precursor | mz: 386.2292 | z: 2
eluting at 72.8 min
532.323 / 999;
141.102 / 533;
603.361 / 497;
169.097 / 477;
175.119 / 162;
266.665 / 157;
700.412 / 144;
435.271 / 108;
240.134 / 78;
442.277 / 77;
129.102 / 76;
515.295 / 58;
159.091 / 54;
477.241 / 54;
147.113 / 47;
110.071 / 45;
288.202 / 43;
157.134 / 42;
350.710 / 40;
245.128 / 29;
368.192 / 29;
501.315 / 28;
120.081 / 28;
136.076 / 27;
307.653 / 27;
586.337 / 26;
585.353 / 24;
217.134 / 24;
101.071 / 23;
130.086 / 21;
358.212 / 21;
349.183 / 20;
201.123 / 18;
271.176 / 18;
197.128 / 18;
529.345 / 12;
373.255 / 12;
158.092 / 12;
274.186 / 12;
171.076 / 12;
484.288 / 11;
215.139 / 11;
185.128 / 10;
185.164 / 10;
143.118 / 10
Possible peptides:
1. APAPFLR | 99%
Monoisotopic mass: 770.4439 Da | Precursor mass error: -0.1 ppm | Matched intensity: 82% | Cleavages seen: 6 of 6 | Protein match: Transcriptional regulator, LysR family (VC_A1020, Q9KKT0) | Observed mass: 770.444 Da | Residues whose order the peaks leave open: none
Peak assignments: y4+ = 532.323, a2+ = 141.102, y5+ = 603.361, b2+ = 169.097, y1+ = 175.119, y4++ = 266.665, y6+ = 700.412, y3+ = 435.271, b3+ = 240.134, y4-NH3+ = 515.295, y2+ = 288.202, y6++ = 350.710, internal PF = 245.128, imm. F = 120.081, y5-NH3+ = 586.337, internal PF-CO = 217.134, internal PFL = 358.212, y2-NH3+ = 271.176, y1-NH3+ = 158.092

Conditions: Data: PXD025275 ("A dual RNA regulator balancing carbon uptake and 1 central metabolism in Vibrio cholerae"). This sample is of Vibrio cholerae O1 biovar El Tor str. N16961 origin. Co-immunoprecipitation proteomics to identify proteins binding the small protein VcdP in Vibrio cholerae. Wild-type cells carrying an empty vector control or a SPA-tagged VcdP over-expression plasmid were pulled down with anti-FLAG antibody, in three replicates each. Sample conditions: material: cell lysate immunoprecipitate; genotype: wild type with empty vector control; treatment: anti-FLAG pull-down; medium: LB; time: mid-log phase. Digestion of the proteins employed trypsin. Instrument = Q Exactive Plus; fragmentation = HCD.